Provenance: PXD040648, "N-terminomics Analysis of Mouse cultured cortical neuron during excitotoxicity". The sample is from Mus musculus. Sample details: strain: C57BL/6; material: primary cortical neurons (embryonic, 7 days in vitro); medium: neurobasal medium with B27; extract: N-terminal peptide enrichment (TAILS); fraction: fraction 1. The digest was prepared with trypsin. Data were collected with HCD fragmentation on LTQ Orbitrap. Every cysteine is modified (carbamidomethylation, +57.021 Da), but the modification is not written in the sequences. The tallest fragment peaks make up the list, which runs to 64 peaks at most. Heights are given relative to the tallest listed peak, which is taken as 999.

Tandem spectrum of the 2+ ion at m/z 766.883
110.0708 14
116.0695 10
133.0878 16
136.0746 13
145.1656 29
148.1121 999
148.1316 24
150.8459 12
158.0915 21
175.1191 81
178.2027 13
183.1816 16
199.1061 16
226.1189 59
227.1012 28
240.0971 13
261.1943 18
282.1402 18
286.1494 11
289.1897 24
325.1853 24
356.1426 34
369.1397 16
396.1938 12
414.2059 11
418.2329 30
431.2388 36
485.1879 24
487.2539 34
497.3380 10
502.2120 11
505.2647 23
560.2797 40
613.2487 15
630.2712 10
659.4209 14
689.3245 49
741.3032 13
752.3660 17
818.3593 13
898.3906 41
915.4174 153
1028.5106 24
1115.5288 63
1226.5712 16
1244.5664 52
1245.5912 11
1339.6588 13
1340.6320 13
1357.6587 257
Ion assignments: y1 = 175.12 | y3 = 431.24 | y4 = 560.28 | y5 = 689.32 | y6 = 818.36 | y7 = 915.42 | y8 = 1028.51 | y9 = 1115.53 | y10 = 1244.57 | y11 = 1357.66 | b2 = 289.19 | b3 = 418.23 | b4 = 505.26 | y1-NH3 = 158.09 | y2-NH3 = 286.15 | y3-NH3 = 414.21 | y7-NH3 = 898.39 | y10-H2O = 1226.57 | y11-H2O = 1339.66 | b4-H2O = 487.25 | b11-H2O = 1340.63 | a1 = 148.11 | a2 = 261.19 | internal PE-CO = 199.11 | internal PE = 227.10 | internal PEE = 356.14 | internal PEEE = 485.19 | internal PEEEQ = 613.25 | internal PEEEQQ = 741.30
Possible peptides: {"[Dimethyl]-FLESLPEEEQQR": "90%"}
Modified residues: dimethylation on the N-terminus; Formula: C67H105N17O24; Monoisotopic mass: 1531.7518 Da; Backbone bonds with an ion: 10 of 11; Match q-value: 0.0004; Protein match: Nucleolar transcription factor 1 (Ubtf, P25976); Position in protein: 361-372; Species: Mus musculus; Precursor neutral mass: 1531.751 Da; Stretches of unproven order: none